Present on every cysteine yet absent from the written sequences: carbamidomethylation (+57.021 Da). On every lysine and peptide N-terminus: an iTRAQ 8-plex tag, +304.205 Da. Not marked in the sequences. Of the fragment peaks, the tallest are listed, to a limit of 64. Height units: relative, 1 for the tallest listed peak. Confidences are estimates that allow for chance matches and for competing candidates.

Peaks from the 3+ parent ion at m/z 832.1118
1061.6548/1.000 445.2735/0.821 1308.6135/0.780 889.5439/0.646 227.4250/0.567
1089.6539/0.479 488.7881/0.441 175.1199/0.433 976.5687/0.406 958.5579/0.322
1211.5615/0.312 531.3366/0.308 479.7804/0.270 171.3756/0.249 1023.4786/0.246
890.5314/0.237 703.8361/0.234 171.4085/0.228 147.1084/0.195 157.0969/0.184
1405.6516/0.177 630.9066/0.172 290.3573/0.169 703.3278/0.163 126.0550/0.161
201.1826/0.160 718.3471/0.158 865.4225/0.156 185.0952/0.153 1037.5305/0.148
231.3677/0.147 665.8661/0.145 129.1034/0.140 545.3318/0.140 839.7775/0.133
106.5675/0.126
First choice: RLLSDSLPPSTGTFQEAQSR
Match confidence: fairly high
Could also be: none found
PTMs: only the fixed ones; Theoretical neutral mass: 2493.3130 Da; Precursor mass error: +0.2 ppm; Cleavages seen: 9 of 19; Neutral mass: 2493.314 Da; Residues the ladder does not order: R1-D5, S10-T11, G12-T13, Q15-S19
Explained peaks: 175.1199 = y(1), 718.3471 = y(6), 865.4225 = y(7), 1023.4786 = y(9), 1211.5615 = y(11), 1308.6135 = y(12), 1405.6516 = y(13), 703.3278 = y(13)^2, 889.5439 = b(5), 445.2735 = b(5)^2, 976.5687 = b(6), 488.7881 = b(6)^2, 1089.6539 = b(7), 545.3318 = b(7)^2, 958.5579 = b(6)-H2O, 479.7804 = b(6)-H2O^2, 1061.6548 = a(7), 703.8361 = y(13)^2 13C

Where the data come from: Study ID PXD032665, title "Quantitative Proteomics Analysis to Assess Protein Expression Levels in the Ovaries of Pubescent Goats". In terms of species, the sample is from Capra hircus. Protein cleavage by trypsin. Run on Q Exactive HF.